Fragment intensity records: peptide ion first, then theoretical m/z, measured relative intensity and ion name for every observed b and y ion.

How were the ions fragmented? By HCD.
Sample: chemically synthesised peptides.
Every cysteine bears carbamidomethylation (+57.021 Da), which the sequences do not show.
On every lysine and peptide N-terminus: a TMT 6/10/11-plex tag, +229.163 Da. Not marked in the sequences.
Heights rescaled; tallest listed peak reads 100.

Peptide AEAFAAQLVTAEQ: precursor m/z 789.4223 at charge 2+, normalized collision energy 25
147.076 [52] y1
276.119 [48] y2
347.156 [23] y3
448.204 [59] y4
501.287 [7] b3
547.272 [11] y5
648.355 [16] b4
660.356 [5] y6
719.393 [39] b5
788.415 [2] y7
790.430 [34] b6
918.488 [98] b7
1031.572 [68] b8
1130.641 [100] b9
1231.688 [32] b10
1302.725 [11] b11
1431.768 [14] b12

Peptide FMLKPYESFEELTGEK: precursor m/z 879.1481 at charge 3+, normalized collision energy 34
332.197 [2] y4²⁺
376.276 [76] y1
377.239 [35] b1
489.814 [100] b4²⁺
505.318 [15] y2
508.279 [28] b2
538.341 [3] b5²⁺
562.340 [68] y3
619.872 [18] b6²⁺
663.387 [69] y4
684.393 [48] b7²⁺
727.910 [29] b8²⁺
776.472 [30] y5
801.444 [19] b9²⁺
829.412 [1] y12²⁺
865.965 [45] b10²⁺
905.514 [19] y6
930.486 [58] b11²⁺
978.621 [13] b4
987.028 [22] b12²⁺
1008.041 [8] y13²⁺
1034.557 [13] y7
1037.552 [9] b13²⁺
1064.583 [6] y14²⁺
1066.063 [2] b14²⁺
1130.103 [10] y15²⁺
1130.584 [13] b15²⁺
1181.625 [6] y8
1268.657 [13] y9
1367.780 [2] b7
1397.700 [3] y10
1601.880 [2] b9
1657.816 [5] y12

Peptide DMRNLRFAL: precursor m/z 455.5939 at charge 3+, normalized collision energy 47
132.102 [17] y1
203.139 [6] y2
316.673 [16] b3²⁺
345.197 [100] b1
373.694 [18] b4²⁺
430.237 [7] b5²⁺
476.238 [10] b2
506.309 [9] y4
510.792 [5] y8²⁺
619.393 [4] y5
632.339 [2] b3
733.436 [7] y6
859.466 [2] b5